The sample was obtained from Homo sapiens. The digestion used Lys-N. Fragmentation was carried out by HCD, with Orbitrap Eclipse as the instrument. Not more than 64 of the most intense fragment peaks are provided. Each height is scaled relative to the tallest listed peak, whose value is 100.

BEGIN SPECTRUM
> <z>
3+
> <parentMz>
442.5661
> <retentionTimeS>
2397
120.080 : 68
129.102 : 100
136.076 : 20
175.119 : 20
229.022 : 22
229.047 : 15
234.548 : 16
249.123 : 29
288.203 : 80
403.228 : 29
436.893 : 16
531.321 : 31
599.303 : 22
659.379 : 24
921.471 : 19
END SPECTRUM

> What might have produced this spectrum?
KFEDFQKDLR (99%)

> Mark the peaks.
imm(F) = 120.080; y1 = 175.119; y2 = 288.203; y3 = 403.228; prec-NH3³⁺ = 436.893; y4 = 531.321; y9²⁺ = 599.303; y5 = 659.379; y7 = 921.471

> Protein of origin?
Formin-2 (FMN2, Q9NZ56), residues 1572 to 1581.

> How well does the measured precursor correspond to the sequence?
The error is -0.8 ppm, given a calculated m/z of 442.5665.

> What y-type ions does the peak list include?
y1, y2, y3, y4, y5, y7 and y9.

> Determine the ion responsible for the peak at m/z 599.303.
m/z 599.303, ion y9²⁺, the last 9 residues (FEDFQKDLR), charge 2+.